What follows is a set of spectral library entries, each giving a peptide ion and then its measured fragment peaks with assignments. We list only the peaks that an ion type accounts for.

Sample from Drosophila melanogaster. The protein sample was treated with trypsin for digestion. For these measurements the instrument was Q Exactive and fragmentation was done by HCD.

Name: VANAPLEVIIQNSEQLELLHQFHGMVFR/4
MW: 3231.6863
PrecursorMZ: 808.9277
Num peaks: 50
101.071 34 imm(Q)
102.055 16 imm(E)
110.072 23 imm(H)
120.081 56 imm(F)
143.118 39 a2
158.092 26 y1-NH3
171.113 55 b2
175.119 25 y1
183.149 52 int. PL-CO
186.087 32 int. AN
201.123 24 int. EV-CO
202.082 14 int. NS
211.144 43 int. PL
229.119 17 int. EV
242.150 24 int. IQ
243.133 19 int. LE
257.124 18 int. ANA
285.155 100 b3
328.197 18 a4
340.186 90 int. PLE
342.200 18 int. LEV
356.190 40 b4
421.255 13 y3
439.255 85 int. PLEV
579.785 27 y9++
609.317 41 y5
678.346 13 b7-NH3
695.373 24 b7
746.377 28 y6
757.391 24 y12++
777.419 13 b8-NH3
794.441 27 b8
813.931 24 y13++
869.454 19 y14-NH3++
893.446 44 y7
942.480 19 y15++
986.000 17 y16++
986.498 29 y16++ isotope
1021.506 49 y8
1034.499 17 y17-NH3++
1043.019 49 y17++
1098.540 48 y18-NH3++
1107.052 23 y18++
1107.550 39 y18++ isotope
1158.564 70 y9
1163.590 50 y19++
1220.141 29 y20++
1271.647 29 y10
1384.738 17 y11
1513.786 18 y12
Confidence in the match: very strong, 99%

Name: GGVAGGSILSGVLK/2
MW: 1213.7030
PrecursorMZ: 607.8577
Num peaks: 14
129.102 63 y1-H2O
130.086 16 y1-NH3
147.113 24 y1
186.124 15 a3
214.119 100 b3
242.186 16 y2-H2O
260.197 19 y2
416.287 17 y4
468.217 16 b7-H2O
503.320 33 y5
616.405 37 y6
873.541 25 y9
930.560 79 y10
1001.596 44 y11
Confidence in the match: very strong, 99%